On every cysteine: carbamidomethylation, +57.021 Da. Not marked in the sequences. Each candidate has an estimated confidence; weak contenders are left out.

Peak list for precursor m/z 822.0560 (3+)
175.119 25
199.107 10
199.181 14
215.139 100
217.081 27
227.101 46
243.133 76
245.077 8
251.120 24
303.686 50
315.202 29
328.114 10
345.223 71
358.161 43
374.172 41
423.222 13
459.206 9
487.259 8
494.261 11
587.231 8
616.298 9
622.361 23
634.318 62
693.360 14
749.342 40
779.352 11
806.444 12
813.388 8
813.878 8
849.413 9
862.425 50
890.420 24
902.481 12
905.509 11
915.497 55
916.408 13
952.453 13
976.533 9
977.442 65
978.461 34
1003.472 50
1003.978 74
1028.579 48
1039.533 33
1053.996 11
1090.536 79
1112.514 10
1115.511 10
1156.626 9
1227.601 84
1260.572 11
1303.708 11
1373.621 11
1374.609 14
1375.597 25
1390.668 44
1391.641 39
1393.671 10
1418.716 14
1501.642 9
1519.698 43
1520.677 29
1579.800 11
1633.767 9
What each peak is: 215.139 -> a2, 1227.601 -> y11, 1090.536 -> y10, 243.133 -> b2, 1003.978 -> y17^2+ iso1, 345.223 -> y3, 977.442 -> y9, 634.318 -> y6, 862.425 -> y8, 1003.472 -> y17^2+, 227.101 -> int PE, 1390.668 -> y12, 358.161 -> b3, 1519.698 -> y13, 374.172 -> int PEF, 749.342 -> y7, 217.081 -> int DT, 175.119 -> y1, 890.420 -> y15^2+, 1374.609 -> b11, 1053.996 -> y18^2+, 1373.621 -> y12-17, 199.107 -> int TP, 849.413 -> b14-18^2+, 616.298 -> y6-18, 459.206 -> b4, 245.077 -> int ED
Top hit: IEDTPEFLEYHLDLDSSDIGR
Conf.: confident
Alternative assignments: none found
Modified residues: none
Elemental formula: C108H162N26O40
Theoretical neutral mass: 2463.1442 Da
Mass error: +0.8 ppm
Intensity explained: 63%
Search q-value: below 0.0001
Precursor neutral mass: 2463.146 Da
Residues whose order the peaks leave open: I1-E2, P5-E6, F7-L8, S16-D18, I19-G20

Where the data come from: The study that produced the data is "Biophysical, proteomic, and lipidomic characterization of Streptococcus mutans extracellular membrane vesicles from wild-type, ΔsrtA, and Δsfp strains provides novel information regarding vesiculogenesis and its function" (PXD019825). The sample was taken from Streptococcus mutans serotype C. Sample details: material: cytoplasmic membrane; medium: Terleckyj defined medium; genotype: wild type. Proteins were cut into peptides with trypsin. Source instrument: Q Exactive HF.